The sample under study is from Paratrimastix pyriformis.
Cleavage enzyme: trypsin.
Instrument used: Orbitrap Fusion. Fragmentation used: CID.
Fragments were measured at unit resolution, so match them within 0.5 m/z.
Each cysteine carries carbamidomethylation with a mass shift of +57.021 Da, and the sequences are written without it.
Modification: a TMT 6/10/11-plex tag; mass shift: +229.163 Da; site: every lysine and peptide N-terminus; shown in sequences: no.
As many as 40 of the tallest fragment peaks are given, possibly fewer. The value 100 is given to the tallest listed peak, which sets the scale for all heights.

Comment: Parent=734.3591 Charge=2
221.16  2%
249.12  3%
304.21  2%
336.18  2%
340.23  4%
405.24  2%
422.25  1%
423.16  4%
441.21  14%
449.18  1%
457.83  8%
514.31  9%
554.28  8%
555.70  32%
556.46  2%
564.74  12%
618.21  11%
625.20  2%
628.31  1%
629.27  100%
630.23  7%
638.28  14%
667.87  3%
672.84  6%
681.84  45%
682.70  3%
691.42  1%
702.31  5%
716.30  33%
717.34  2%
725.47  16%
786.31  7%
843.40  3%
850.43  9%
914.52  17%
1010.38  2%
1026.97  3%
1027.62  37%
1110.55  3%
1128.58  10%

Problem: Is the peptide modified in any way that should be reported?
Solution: None to report.

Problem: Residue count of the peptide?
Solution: It has 12 residues.

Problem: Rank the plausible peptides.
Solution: NNCPAGAITFSS
Conf.: high, 99%

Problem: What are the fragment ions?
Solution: 340.23 [y3+], 423.16 [y4-H2O+], 441.21 [y4+ or b2-NH3+], 554.28 [y5+], 618.21 [b3+], 725.47 [prec-H2O++], 786.31 [b5+], 843.40 [b6+], 850.43 [y9+], 914.52 [b7+], 1027.62 [b8+], 1110.55 [b9-H2O+], 1128.58 [b9+]

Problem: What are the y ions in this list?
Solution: y3, y5 and y9.

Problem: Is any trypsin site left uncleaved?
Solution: Count: 0.

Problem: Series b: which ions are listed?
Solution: b3, b5, b6, b7, b8 and b9.